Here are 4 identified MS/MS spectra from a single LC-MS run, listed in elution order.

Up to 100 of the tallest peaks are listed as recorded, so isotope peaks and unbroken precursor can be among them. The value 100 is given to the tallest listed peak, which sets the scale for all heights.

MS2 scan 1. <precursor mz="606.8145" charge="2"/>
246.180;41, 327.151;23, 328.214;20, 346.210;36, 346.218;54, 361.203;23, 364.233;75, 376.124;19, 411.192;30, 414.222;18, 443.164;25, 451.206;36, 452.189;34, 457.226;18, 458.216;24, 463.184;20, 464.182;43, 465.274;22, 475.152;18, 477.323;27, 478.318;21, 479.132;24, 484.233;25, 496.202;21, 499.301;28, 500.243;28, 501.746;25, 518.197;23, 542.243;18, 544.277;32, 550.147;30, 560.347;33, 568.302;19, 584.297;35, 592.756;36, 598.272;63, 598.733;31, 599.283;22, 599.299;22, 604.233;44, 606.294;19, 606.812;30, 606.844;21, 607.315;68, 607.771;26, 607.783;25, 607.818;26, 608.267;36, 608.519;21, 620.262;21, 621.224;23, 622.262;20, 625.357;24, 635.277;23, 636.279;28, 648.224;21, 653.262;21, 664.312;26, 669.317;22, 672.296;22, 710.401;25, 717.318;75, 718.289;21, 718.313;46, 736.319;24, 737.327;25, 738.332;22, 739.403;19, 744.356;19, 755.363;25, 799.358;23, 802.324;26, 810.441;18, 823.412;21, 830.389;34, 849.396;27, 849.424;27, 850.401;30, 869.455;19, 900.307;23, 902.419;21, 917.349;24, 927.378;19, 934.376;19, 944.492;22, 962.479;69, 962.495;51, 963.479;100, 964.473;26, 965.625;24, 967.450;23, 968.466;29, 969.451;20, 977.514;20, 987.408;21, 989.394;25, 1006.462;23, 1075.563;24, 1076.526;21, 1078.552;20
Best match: HIIITC(+57.02)NDVK (0.99)
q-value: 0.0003
Peak labels: 246.180 y2, 346.218 b3-H2O, 361.203 y3, 364.233 b3, 458.216 y4-NH3, 477.323 b4, 484.233 b8 2+, 560.347 b5-H2O, 635.277 y5, 736.319 y6, 849.424 y7, 944.492 y8-H2O, 962.495 y8, 967.450 b8, 1075.563 y9

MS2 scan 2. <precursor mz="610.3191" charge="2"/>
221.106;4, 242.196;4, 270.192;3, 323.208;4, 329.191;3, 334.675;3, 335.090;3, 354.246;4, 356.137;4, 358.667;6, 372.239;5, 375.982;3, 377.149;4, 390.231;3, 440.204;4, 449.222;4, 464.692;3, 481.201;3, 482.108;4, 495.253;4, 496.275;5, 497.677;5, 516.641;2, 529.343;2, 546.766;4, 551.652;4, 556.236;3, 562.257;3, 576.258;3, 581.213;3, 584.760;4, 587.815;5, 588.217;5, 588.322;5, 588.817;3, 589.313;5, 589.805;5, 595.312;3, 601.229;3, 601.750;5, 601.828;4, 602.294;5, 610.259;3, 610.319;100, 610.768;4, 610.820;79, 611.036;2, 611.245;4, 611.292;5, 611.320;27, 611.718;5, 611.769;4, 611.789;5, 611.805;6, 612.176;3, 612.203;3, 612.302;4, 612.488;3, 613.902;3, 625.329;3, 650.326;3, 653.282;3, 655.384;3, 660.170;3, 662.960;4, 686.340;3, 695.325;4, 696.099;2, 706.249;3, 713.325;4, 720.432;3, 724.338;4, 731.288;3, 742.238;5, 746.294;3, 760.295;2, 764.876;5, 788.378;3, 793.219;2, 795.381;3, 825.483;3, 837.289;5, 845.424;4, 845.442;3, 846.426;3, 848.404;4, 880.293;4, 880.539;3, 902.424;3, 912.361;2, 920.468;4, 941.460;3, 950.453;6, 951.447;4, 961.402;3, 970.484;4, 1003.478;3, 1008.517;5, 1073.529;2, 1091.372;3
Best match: RIPEEYSLGR (0.90)
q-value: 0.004
Peak labels: 242.196 a2, 270.192 b2, 595.312 y5, 610.319 parent 2+, 610.820 parent 2+ M+1, 625.329 b5, 788.378 b6, 950.453 y8, 970.484 b8-H2O

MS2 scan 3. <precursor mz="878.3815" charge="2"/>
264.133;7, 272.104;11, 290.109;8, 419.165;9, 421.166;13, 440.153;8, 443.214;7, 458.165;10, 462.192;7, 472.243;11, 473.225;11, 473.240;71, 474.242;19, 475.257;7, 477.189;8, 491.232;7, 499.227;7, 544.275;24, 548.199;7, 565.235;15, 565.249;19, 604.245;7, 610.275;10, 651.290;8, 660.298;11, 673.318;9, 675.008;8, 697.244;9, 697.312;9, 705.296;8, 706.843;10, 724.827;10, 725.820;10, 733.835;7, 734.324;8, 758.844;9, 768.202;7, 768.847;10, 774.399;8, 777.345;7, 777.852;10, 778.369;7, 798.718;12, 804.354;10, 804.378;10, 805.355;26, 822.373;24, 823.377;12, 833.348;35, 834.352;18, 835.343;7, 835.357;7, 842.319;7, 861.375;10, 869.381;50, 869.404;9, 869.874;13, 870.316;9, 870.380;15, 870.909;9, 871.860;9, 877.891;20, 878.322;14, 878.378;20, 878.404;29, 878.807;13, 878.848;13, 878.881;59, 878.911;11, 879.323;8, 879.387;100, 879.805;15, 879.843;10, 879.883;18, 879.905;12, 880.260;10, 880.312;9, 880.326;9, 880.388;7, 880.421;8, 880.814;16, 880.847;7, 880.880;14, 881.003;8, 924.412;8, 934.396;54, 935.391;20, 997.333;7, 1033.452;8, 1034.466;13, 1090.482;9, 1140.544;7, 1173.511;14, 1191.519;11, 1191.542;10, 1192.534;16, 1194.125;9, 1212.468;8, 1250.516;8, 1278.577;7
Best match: MASFQGTVTC(+57.02)EAPNSR (0.99)
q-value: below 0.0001
Peak labels: 272.104 b3-H2O, 290.109 b3, 419.165 b4-H2O, 458.165 internal C(+57.02)EAP, 473.240 y4, 474.242 y4 M+1, 544.275 y5, 565.249 b5, 604.245 b6-H2O, 651.290 y12-H2O 2+, 660.298 y12 2+, 673.318 y6, 705.296 b7-H2O, 724.827 y13-H2O 2+, 733.835 y13 2+, 768.847 y14-NH3 2+, 777.345 y14 2+, 777.852 y14 2+ M+1, 804.354 y15-NH3 2+, 804.378 b8-H2O, 805.355 b8-NH3, 822.373 b8, 823.377 b8 M+1, 833.348 y7, 834.352 y7 M+1, 835.357 y7 M+2, 869.381 parent-H2O 2+, 934.396 y8, 935.391 y8 M+1, 1033.452 y9, 1173.511 y11-H2O, 1191.542 y11, 1212.468 b11

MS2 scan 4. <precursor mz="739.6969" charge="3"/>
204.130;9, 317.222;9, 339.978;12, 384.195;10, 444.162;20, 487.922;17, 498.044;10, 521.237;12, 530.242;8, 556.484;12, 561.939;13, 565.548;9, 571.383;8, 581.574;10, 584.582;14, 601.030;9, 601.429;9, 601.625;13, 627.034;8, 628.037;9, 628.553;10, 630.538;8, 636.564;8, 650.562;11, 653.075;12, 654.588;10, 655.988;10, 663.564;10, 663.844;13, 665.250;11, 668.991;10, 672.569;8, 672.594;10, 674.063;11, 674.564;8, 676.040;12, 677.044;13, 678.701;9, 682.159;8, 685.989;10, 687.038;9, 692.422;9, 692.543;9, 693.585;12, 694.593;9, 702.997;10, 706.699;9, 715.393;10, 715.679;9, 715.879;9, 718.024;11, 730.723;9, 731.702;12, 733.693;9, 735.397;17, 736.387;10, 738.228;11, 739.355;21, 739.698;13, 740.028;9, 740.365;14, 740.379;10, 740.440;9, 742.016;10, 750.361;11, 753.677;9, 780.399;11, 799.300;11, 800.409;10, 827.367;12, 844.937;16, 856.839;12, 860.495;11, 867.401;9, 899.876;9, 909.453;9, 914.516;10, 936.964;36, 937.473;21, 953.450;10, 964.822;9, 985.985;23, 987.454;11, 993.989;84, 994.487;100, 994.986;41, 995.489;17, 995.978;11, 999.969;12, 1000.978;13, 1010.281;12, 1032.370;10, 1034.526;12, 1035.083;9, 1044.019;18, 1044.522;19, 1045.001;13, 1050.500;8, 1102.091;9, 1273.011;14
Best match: MVNGQEELHIISMETTSIGK (0.90)
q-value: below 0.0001
Peak labels: 317.222 y3, 530.242 b5, 715.393 y13 2+, 733.693 parent-H2O 3+, 735.397 y7, 936.964 y17 2+, 937.473 y17 2+ M+1, 953.450 y9, 993.989 y18 2+, 994.487 y18 2+ M+1, 994.986 y18 2+ M+2, 995.489 y18 2+ M+3, 1034.526 y19-H2O 2+

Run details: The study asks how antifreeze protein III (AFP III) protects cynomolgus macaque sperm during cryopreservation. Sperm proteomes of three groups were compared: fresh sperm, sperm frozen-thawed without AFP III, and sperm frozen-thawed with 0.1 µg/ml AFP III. Conditions of this sample: organism: Macaca fascicularis; material: sperm. For digestion, trypsin was used. Spectrometer: timsTOF Pro.